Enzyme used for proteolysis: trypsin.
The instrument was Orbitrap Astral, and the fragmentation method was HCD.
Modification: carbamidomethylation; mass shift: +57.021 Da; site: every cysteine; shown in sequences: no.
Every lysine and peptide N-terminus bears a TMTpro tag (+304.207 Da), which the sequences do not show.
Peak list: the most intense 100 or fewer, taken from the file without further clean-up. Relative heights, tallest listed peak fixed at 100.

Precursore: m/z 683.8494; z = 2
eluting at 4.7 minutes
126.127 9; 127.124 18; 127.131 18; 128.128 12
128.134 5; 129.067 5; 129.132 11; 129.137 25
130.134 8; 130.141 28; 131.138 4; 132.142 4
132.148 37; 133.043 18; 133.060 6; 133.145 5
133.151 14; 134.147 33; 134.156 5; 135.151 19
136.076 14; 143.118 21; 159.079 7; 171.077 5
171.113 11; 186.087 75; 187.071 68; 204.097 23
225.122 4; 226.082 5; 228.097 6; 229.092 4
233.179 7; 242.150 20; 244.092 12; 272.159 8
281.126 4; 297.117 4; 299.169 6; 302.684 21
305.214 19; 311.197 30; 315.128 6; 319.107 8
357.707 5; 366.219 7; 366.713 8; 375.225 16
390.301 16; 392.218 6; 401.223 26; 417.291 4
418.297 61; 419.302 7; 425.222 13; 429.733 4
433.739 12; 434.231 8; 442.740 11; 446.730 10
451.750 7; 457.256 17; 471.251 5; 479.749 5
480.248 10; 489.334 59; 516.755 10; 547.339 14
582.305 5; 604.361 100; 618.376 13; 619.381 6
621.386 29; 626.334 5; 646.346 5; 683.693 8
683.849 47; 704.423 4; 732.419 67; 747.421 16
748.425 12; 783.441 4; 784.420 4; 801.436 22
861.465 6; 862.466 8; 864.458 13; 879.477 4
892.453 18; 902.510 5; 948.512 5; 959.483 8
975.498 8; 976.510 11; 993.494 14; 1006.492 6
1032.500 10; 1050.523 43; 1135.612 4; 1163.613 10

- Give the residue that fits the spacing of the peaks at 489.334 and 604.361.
  Here the gap is 115.027, a match for aspartate (D) with its residue mass of 115.027.

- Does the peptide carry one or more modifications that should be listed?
  No modification to report.

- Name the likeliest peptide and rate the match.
  LADQCTGLQG, probability 99%

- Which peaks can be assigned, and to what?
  {"604.361": "b3", "186.087": "y2-H2O", "187.071": "y2-NH3", "732.419": "b4", "418.297": "b1", "489.334": "b2", "683.849": "prec++", "1050.523": "b7", "132.148": "tag reporter", "134.147": "tag reporter", "130.141": "tag reporter", "129.137": "tag reporter", "204.097": "y2", "143.118": "internal GL-CO", "242.150": "internal LQ", "305.214": "tag ion", "135.151": "tag reporter", "127.131": "tag reporter", "133.043": "Imm-C(cam)", "127.124": "tag reporter", "892.453": "b5", "390.301": "a1", "993.494": "b6", "133.151": "tag reporter", "864.458": "a5", "244.092": "internal DQ", "128.128": "tag reporter", "129.132": "tag reporter", "171.113": "internal GL", "1032.500": "b7-H2O", "126.127": "tag reporter", "319.107": "internal CTG", "272.159": "internal TGL", "130.134": "tag reporter", "419.302": "b1 iso1", "315.128": "internal ADQ", "299.169": "y3-H2O", "128.134": "tag reporter", "133.145": "tag reporter", "134.156": "tag reporter", "131.138": "tag reporter", "704.423": "a4", "132.142": "tag reporter"}

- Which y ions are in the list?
  y2.

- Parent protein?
  Tubulin alpha-1A chain (TUBA1A, Q71U36), residues 125 to 134 (other genes whose proteins hold it: 3).